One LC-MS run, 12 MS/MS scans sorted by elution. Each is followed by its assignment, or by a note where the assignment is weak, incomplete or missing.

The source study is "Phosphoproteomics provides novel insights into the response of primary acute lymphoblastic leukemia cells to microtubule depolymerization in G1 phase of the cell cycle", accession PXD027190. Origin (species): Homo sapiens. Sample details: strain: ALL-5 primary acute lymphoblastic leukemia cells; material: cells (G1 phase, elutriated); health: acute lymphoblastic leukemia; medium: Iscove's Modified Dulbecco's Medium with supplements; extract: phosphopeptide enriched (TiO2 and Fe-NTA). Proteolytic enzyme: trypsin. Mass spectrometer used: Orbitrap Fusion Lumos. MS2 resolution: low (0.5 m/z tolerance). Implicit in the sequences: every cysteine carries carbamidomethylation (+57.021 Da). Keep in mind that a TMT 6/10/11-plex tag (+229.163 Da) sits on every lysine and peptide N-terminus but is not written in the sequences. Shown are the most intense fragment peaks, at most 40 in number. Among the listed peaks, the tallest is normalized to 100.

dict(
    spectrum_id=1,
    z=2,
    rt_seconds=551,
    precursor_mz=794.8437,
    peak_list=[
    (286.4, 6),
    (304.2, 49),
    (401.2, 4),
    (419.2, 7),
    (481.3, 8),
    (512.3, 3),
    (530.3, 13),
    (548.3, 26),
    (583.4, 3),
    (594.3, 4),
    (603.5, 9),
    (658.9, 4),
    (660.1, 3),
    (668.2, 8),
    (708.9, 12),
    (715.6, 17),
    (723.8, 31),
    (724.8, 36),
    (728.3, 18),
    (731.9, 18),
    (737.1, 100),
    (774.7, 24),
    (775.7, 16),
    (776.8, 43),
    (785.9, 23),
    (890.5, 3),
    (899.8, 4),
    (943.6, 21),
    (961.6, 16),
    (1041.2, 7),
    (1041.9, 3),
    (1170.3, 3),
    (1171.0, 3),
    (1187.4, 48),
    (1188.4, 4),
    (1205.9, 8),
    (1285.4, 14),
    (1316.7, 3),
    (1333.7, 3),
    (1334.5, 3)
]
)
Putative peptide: RNTS(ph)ASDEDER (0.45) or RNTSAS(ph)DEDER (0.40) or RNT(ph)SASDEDER (0.10)
Too few site-determining ions to place the modification firmly.
Protein: Leucine-rich repeat flightless-interacting protein 1 (LRRFIP1, Q32MZ4)
Fragment matches (best match):
ion	m/z
y2	304.2
y3-H2O	401.2
y3	419.2
y4-H2O	530.3
y4	548.3
b3-H2O	583.4
b9-H3PO4++	594.3
b10-H3PO4++	658.9
parent-H2O++	785.9
y8-H3PO4	890.5
b7-H3PO4	943.6
b8	1170.3
b9-H3PO4	1187.4
b9-H3PO4 isotope	1188.4
b9	1285.4
b10-H3PO4	1316.7

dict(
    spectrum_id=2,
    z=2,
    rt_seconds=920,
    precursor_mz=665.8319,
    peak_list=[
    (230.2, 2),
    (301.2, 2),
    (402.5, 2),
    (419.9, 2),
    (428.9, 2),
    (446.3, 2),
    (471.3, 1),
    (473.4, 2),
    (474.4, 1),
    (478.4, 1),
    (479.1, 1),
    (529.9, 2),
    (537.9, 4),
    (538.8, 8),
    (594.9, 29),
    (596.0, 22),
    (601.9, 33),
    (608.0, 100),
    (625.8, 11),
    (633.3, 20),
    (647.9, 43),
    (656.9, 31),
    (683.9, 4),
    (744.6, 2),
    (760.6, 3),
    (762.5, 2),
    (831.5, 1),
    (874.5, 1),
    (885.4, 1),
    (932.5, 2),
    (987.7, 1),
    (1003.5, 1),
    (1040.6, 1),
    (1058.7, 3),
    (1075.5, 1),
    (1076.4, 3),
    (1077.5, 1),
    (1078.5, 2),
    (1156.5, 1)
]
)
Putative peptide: ATS(ph)STQSLAR (0.70) or ATSS(ph)TQSLAR (0.15)
Too few site-determining ions to place the modification firmly.
Protein: Nuclear mitotic apparatus protein 1 (NUMA1, Q14980)
Fragment matches (best match):
ion	m/z
b1	301.2
b3-H3PO4	471.3
parent-H2O++	656.9
y7	762.5
y8-H3PO4	831.5
b7-H3PO4	874.5
y9-H3PO4	932.5
b8-H3PO4	987.7
b9-H3PO4	1058.7

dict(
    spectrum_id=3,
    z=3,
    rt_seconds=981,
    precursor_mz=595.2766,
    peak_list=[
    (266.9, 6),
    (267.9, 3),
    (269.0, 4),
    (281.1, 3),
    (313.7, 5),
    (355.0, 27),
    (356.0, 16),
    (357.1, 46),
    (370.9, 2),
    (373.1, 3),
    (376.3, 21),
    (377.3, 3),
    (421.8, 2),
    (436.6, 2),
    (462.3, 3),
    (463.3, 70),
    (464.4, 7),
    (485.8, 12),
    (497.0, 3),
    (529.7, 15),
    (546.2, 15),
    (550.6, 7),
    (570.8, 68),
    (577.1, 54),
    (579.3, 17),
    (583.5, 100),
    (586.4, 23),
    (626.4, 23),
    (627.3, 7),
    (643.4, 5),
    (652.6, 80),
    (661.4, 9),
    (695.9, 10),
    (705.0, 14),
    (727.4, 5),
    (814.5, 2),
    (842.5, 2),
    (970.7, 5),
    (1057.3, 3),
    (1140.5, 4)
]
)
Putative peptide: NS(ph)ESDQSTYSK (0.55) or NSES(ph)DQSTYSK (0.45)
Too few site-determining ions to place the modification firmly.
Protein: NK-tumor recognition protein (NKTR, P30414)
Fragment matches (best match):
ion	m/z
y3++	313.7
y1	376.3
y1 isotope	377.3
b5++	421.8
y2	463.3
y2 isotope	464.4
b6++	485.8
y7++ or b7++	529.7
b8-H2O++	570.8
y3	626.4
y3 isotope	627.3
b9-H2O++	652.6
b9++	661.4
b10-H2O++	695.9
b10++	705.0
y5	814.5
b5	842.5
b7	1057.3
b8-H2O	1140.5

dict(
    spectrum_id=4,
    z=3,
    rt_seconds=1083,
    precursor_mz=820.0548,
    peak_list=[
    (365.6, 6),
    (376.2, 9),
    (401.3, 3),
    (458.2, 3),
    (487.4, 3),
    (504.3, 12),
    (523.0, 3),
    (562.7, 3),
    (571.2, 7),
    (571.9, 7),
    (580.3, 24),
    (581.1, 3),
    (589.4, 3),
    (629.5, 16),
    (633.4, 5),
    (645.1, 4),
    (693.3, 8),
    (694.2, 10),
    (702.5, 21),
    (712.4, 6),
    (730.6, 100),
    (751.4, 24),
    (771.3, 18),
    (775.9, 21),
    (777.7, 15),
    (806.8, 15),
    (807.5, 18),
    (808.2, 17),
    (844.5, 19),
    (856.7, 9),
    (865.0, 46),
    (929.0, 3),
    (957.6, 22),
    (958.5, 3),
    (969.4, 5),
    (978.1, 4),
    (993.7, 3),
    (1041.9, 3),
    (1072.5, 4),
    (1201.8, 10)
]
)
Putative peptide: GRTSS(ph)TNEDEDLNPEQK (0.35) or GRTS(ph)STNEDEDLNPEQK (0.35) or GRTSST(ph)NEDEDLNPEQK (0.15) or GRT(ph)SSTNEDEDLNPEQK (0.10)
Too few site-determining ions to place the modification firmly.
Protein: Transcription factor 12 (TCF12, Q99081)
Fragment matches (best match):
ion	m/z
y1	376.2
b6-H3PO4++	401.3
b7-H3PO4++	458.2
y2-NH3	487.4
y2	504.3
b8-H3PO4++	523.0
b8-H2O++	562.7
b8++	571.9
b9-H3PO4++	580.3
b9++	629.5
y3	633.4
b10-H3PO4++	645.1
b10++	694.2
b11-H3PO4++	702.5
y4-H2O	712.4
y4	730.6
b11++	751.4
b12++	808.2
y5	844.5
b13++	865.0
b15-H3PO4++	929.0
y6	957.6
y6 isotope	958.5
b15++	978.1
b16++	1041.9
y7	1072.5

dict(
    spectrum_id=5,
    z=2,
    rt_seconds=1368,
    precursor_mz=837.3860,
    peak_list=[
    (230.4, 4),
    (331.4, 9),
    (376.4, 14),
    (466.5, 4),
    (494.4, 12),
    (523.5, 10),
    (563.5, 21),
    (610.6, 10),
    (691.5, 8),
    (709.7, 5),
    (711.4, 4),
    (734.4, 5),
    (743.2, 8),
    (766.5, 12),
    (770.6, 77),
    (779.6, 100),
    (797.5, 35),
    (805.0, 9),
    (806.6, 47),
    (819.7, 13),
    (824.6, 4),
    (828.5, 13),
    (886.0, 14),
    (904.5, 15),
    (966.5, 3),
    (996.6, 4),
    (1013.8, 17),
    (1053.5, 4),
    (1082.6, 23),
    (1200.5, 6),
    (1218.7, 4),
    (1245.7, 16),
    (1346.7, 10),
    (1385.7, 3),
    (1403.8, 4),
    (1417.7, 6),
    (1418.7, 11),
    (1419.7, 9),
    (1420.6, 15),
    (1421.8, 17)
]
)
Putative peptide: TYS(ph)QDCSFK (0.99)
Formula: C64[13C]8H111N14[15N]2O25PS
Protein: Protein polybromo-1 (PBRM1, Q86U86)
Residues whose order the peaks leave open: Q4-D5
Fragment matches:
ion	m/z
b1	331.4
y1	376.4
a2	466.5
b2	494.4
y2	523.5
b3-H3PO4	563.5
y3	610.6
b4-H3PO4	691.5
y4	770.6
b5-H3PO4	806.6
parent-H2O++	828.5
b5	904.5
b6-H3PO4	966.5
y6-NH3	996.6
y6	1013.8
b7-H3PO4	1053.5
y7-H3PO4	1082.6
y8-H3PO4	1245.7

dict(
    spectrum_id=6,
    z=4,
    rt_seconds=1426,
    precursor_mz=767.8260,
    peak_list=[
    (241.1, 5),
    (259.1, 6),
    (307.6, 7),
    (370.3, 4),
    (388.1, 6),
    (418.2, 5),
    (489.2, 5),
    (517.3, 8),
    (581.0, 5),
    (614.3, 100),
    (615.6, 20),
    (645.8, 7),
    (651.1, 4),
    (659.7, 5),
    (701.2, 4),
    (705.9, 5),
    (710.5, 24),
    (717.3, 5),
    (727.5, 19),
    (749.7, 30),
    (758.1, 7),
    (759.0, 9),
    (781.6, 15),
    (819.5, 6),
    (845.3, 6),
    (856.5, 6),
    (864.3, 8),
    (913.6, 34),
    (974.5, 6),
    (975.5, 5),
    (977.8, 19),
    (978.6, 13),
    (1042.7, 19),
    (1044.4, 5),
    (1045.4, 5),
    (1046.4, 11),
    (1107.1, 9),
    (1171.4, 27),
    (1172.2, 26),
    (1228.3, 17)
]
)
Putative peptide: SQTTTERDS(ph)DT(ph)DVEEEELPVENR (0.20) or S(ph)QT(ph)TTERDSDTDVEEEELPVENR (0.10) or S(ph)QTTTERDS(ph)DTDVEEEELPVENR (0.10) or SQTTT(ph)ERDS(ph)DTDVEEEELPVENR (0.10)
Too few site-determining ions to place the modification firmly.
Fragment matches (best match):
ion	m/z
y4++	259.1
y3	418.2
y4	517.3
y5	614.3
y6-NH3	710.5
y6	727.5
y7	856.5
b13++	913.6
b14++	977.8
b15++	1042.7
b16++	1107.1
b17++	1171.4
b18++	1228.3

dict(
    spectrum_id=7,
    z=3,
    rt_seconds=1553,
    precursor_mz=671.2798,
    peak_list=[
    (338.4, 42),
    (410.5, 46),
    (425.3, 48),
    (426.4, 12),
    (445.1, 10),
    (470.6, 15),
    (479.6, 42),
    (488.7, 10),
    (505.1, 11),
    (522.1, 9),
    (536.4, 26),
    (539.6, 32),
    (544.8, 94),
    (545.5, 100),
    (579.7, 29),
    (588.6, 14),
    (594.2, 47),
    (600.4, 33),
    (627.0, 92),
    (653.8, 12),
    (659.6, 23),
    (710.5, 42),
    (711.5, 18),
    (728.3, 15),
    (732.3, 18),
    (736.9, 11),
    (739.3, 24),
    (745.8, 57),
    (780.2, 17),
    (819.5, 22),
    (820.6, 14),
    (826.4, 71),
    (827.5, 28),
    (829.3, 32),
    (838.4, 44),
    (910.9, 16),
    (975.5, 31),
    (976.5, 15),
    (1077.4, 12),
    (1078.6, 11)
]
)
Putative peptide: TQTGDSS(ph)SISSFS(ph)YR (0.30) or TQTGDSSS(ph)ISSFS(ph)YR (0.15) or TQTGDSS(ph)SISS(ph)FSYR (0.15) or TQTGDSSS(ph)ISS(ph)FSYR (0.10)
Too few site-determining ions to place the modification firmly.
Fragment matches (best match):
ion	m/z
y2	338.4
b7-H3PO4++	445.1
y7++	470.6
b8-H3PO4++	488.7
y3	505.1
b9-H3PO4++	544.8
b10-H3PO4++ or y9-H2O++	588.6
b9++	594.2
b4-NH3	600.4
y6-H3PO4 or y13-H3PO4++	728.3
b5	732.3
y5	739.3
b6	819.5
b6 isotope	820.6
y6	826.4
y6 isotope	827.5
b8-H3PO4	975.5
b8-H3PO4 isotope	976.5

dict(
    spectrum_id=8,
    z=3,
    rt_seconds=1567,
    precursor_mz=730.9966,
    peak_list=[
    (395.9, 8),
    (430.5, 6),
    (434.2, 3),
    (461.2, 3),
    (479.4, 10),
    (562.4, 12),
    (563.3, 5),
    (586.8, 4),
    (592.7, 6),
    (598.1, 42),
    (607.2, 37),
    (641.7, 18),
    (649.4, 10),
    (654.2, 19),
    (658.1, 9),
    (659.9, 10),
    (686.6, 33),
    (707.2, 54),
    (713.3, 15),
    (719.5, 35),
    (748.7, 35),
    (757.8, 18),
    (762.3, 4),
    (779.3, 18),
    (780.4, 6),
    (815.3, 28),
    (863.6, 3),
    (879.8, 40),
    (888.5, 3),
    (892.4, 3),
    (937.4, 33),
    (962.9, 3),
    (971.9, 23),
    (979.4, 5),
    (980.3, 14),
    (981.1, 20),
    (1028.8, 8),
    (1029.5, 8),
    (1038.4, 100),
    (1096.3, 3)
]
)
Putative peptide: DFAARS(ph)PSASITDEDSNV (0.95)
Formula: C85[13C]4H141N23[15N]O38P
Protein: Liprin-beta-1 (PPFIBP1, Q86W92)
Residues whose order the peaks leave open: D1-R5, S6-A9, D13-E14, N17-V18
Fragment matches:
ion	m/z
b5++	395.9
b6-H3PO4++	430.5
y4	434.2
b9++	607.2
b10-H2O++ or b10-NH3++	641.7
b11-H3PO4++	658.1
b11++	707.2
b12++	757.8
y7-NH3	762.3
y7	779.3
y7 isotope	780.4
b13++ or y15++	815.3
b14++	879.8
y8	892.4
b15++	937.4
b16-NH3++ or b16-H2O++	971.9
y9	979.4
b16++	980.3

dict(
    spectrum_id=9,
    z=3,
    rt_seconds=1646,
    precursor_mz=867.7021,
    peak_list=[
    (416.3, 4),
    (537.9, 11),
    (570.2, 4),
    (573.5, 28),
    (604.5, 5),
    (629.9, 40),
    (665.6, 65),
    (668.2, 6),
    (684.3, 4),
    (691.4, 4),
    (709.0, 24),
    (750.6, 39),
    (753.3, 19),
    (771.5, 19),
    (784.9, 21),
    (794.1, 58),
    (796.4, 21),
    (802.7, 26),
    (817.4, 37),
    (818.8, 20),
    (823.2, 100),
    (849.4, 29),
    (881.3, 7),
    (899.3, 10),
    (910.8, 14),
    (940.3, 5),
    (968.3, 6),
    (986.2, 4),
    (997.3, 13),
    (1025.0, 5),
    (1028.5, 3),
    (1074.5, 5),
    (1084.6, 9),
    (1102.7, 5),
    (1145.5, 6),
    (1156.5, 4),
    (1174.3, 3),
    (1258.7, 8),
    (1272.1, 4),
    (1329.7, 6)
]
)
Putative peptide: SVSTSSPAGAAIASTSGASNNS(ph)SS(ph)N (0.30) or SVSTSSPAGAAIASTSGASNNSS(ph)S(ph)N (0.30) or SVSTSSPAGAAIASTSGASNNS(ph)S(ph)SN (0.20)
Too few site-determining ions to place the modification firmly.
Protein: Serine/threonine-protein kinase tousled-like 2 (TLK2, Q86UE8)
Fragment matches (best match):
ion	m/z
b2	416.3
b10++	537.9
y5-H3PO4	570.2
b11++	573.5
b4	604.5
b12++	629.9
b13++	665.6
y5	668.2
y6-H3PO4	684.3
b5	691.4
b14++	709.0
b15-H2O++	750.6
b16-H2O++	794.1
b16++	802.7
y9-H3PO4	899.3
b19++	910.8
y8	940.3
y10-H3PO4	986.2
y9	997.3
b10	1074.5
y10 or y23-H2O++	1084.6
b23-H3PO4++	1102.7
b11	1145.5
y12-H3PO4	1174.3
b12	1258.7
b13	1329.7

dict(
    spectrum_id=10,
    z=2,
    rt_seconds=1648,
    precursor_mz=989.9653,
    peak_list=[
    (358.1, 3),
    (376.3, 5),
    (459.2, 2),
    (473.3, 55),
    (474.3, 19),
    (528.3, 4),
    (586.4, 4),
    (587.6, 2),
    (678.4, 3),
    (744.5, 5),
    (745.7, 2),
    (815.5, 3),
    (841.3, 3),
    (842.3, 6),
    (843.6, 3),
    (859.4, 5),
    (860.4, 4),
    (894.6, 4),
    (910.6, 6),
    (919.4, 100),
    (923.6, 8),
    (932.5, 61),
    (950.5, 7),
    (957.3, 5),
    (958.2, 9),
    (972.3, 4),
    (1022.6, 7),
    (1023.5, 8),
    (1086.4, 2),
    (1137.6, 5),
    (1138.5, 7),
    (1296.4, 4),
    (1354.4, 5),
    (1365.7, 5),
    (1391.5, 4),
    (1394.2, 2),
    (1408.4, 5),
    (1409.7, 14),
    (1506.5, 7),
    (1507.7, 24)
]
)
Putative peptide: QTS(ph)TDDECFIPK (0.85) or QTST(ph)DDECFIPK (0.10)
Too few site-determining ions to place the modification firmly.
Formula: C76[13C]8H134N17[15N]2O31PS
Protein: Cytohesin-interacting protein (CYTIP, O60759)
Residues whose order the peaks leave open: S3-D5, C8-F9
Fragment matches (best match):
ion	m/z
b1	358.1
y1	376.3
b2	459.2
y2	473.3
y2 isotope	474.3
b3-H3PO4	528.3
y3	586.4
y3 isotope	587.6
b5-H3PO4	744.5
b5	842.3
b6-H3PO4	859.4
b6	957.3
y6	1022.6
b7	1086.4
y7	1137.6
b10	1506.5

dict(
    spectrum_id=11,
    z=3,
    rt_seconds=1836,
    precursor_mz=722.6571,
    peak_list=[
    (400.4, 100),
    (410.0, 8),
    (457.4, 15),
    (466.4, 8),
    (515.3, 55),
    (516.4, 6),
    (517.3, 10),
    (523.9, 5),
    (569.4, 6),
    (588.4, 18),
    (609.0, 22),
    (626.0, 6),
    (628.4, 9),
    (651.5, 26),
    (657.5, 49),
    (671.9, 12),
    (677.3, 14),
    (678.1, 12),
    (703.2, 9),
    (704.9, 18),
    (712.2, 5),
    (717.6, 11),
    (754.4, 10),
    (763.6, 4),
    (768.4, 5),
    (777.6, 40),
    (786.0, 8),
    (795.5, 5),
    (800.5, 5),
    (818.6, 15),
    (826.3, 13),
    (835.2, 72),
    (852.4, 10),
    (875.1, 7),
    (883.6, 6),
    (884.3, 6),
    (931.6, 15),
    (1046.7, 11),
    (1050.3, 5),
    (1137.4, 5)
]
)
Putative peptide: SSLAETLDS(ph)TGS(ph)LDPQR (0.75) or SSLAETLDST(ph)GS(ph)LDPQR (0.15) or SSLAETLDS(ph)T(ph)GSLDPQR (0.10)
Too few site-determining ions to place the modification firmly.
Protein: Solute carrier family 23 member 2 (SLC23A2, Q9UGH3)
Fragment matches (best match):
ion	m/z
y3	400.4
b7++	466.4
y4	515.3
y4 isotope	516.4
b3	517.3
b8++	523.9
y10-H3PO4++	569.4
b4	588.4
b10-H3PO4++	609.0
y11-H3PO4++	626.0
y5	628.4
b10++	657.5
b11-H2O++	677.3
b5	717.6
y7-H3PO4	754.4
b13-H3PO4++	777.6
y6	795.5
b6-H2O	800.5
b6	818.6
b13++	826.3
b14-H3PO4++	835.2
y7	852.4
b14-H2O++	875.1
b15-H3PO4++	883.6
b7	931.6
b8	1046.7

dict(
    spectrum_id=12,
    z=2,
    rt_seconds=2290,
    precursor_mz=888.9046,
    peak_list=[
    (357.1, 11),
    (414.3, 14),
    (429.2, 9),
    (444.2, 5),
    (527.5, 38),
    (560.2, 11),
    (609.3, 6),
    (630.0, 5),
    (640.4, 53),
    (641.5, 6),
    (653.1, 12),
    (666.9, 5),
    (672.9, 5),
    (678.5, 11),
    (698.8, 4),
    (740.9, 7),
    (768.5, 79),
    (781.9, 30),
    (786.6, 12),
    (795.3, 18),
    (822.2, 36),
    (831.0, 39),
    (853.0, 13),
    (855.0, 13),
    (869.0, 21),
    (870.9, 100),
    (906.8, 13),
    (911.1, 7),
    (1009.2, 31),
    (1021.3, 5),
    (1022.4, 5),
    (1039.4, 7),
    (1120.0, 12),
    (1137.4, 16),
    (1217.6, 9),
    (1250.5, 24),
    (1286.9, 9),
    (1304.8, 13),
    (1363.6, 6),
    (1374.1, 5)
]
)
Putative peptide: ALLLQGPS(ph)QSSS(ph)EA (0.60) or ALLLQGPS(ph)QSS(ph)SEA (0.30)
Too few site-determining ions to place the modification firmly.
Protein: Regulator of G-protein signaling 19 (RGS19, P49795)
Fragment matches (best match):
ion	m/z
b2	414.3
b3	527.5
y5	560.2
b4	640.4
b4 isotope	641.5
b5	768.5
y7	855.0
y9-H3PO4	911.1
y9	1009.2
y10-H3PO4	1039.4
y10	1137.4
b9	1217.6
y11	1250.5
b10-H2O	1286.9
b10	1304.8
y12	1363.6